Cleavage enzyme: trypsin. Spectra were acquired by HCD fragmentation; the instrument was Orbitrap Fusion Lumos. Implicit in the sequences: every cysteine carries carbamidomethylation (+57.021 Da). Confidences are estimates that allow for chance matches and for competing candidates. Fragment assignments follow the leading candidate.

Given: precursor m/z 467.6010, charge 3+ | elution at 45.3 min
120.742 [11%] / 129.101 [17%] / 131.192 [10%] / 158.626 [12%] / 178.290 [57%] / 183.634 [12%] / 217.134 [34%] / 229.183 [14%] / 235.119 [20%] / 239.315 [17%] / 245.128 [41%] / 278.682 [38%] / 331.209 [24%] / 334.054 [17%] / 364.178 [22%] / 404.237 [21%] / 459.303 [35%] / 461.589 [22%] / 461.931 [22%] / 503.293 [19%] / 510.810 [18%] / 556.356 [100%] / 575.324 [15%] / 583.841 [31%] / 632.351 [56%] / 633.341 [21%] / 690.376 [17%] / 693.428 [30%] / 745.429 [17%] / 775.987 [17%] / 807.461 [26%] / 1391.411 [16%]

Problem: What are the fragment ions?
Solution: y5 556.36; int. PF 245.13; y5(2+) 278.68; y4 459.30; int. PF-CO 217.13; y10(2+) 583.84; y7 807.46; y3 331.21; p-NH3(3+) 461.93; b3-H2O 364.18; y7(2+) 404.24; b2 235.12; b6-H2O 690.38; y10-NH3(2+) 575.32

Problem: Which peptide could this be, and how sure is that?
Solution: HPFIVNHPKVGR
ID confidence: 99%

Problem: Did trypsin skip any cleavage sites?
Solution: It contains 1, located after K9.

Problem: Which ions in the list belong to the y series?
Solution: y3, y4, y5, y7 and y10.